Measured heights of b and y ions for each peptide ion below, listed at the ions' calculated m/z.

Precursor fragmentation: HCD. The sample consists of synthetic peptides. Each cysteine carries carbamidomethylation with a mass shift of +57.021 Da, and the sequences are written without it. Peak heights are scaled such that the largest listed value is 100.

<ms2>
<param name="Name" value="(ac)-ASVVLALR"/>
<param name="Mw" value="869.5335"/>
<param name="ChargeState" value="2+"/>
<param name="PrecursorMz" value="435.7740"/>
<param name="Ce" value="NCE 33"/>
<productMz>175.119 201.087 288.203 300.155 359.240 399.224 472.324 571.393 670.461 757.493</productMz>
<intensity>27 11 10 20 20 8 52 100 11 9</intensity>
<ion>"y1+" "b2+" "y2+" "b3+" "y3+" "b4+" "y4+" "y5+" "y6+" "y7+"</ion>
</ms2>

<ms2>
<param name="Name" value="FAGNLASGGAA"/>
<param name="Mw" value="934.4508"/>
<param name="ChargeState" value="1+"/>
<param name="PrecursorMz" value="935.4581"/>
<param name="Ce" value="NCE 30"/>
<productMz>219.113 275.135 276.134 362.167 390.177 433.204 503.261 546.288 574.298 661.330 718.352 775.373 846.410</productMz>
<intensity>44 12 19 41 79 36 100 41 68 20 15 17 23</intensity>
<ion>"b2+" "y4+" "b3+" "y5+" "b4+" "y6+" "b5+" "y7+" "b6+" "b7+" "b8+" "b9+" "b10+"</ion>
</ms2>

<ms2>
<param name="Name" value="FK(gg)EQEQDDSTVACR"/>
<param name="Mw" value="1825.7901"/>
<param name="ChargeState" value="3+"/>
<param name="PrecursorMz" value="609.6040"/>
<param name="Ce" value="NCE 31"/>
<productMz>175.119 253.131 303.655 335.150 388.682 390.214 406.187 452.712 505.255 510.225 519.256 567.739 606.303 647.315 693.335 776.357 808.362 904.416 923.389 1051.447 1134.470</productMz>
<intensity>15 9 4 15 7 20 100 3 82 9 14 6 62 16 53 18 40 7 46 7 4</intensity>
<ion>"y1+" "y4++" "y5++" "y2+" "b5++" "b2+" "y3+" "b6++" "y4+" "b7++" "b3+" "b8++" "y5+" "b4+" "y6+" "b5+" "y7+" "b6+" "y8+" "y9+" "b8+"</ion>
</ms2>

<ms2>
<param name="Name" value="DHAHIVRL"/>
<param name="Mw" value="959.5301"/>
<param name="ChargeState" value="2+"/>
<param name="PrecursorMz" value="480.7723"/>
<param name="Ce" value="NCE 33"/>
<productMz>132.102 253.093 319.211 324.130 387.271 415.225 423.259 500.355 637.414 708.452</productMz>
<intensity>16 100 10 33 14 10 22 26 67 70</intensity>
<ion>"y1+" "b2+" "y5++" "b3+" "y3+" "b7++" "y7++" "y4+" "y5+" "y6+"</ion>
</ms2>

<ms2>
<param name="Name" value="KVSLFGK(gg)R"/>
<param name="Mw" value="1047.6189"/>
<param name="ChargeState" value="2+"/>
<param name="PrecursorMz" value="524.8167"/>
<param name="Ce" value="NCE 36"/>
<productMz>175.119 228.171 417.257 474.278 621.347 734.431 821.463 920.531</productMz>
<intensity>17 6 2 9 24 13 100 37</intensity>
<ion>"y1+" "b2+" "y2+" "y3+" "y4+" "y5+" "y6+" "y7+"</ion>
</ms2>

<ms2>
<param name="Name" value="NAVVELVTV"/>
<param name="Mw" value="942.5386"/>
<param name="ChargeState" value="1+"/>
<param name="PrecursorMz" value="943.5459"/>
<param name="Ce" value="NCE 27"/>
<productMz>186.087 219.134 285.156 318.202 384.224 431.286 513.267 560.329 626.351 659.397 725.419 826.467</productMz>
<intensity>4 5 32 2 28 2 45 2 100 1 37 13</intensity>
<ion>"b2+" "y2+" "b3+" "y3+" "b4+" "y4+" "b5+" "y5+" "b6+" "y6+" "b7+" "b8+"</ion>
</ms2>

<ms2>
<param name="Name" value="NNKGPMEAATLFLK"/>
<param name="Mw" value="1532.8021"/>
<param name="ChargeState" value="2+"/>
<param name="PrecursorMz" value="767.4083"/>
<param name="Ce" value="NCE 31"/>
<productMz>147.113 229.093 260.197 357.188 407.265 414.210 621.397 653.365 692.434 710.387 763.471 1120.607 1177.629 1274.620</productMz>
<intensity>29 29 21 13 18 23 5 40 4 7 7 48 100 7</intensity>
<ion>"y1+" "b2+" "y2+" "b3+" "y3+" "b4+" "y5+" "y12++" "y6+" "y13++" "y7+" "y10+" "y11+" "b12+"</ion>
</ms2>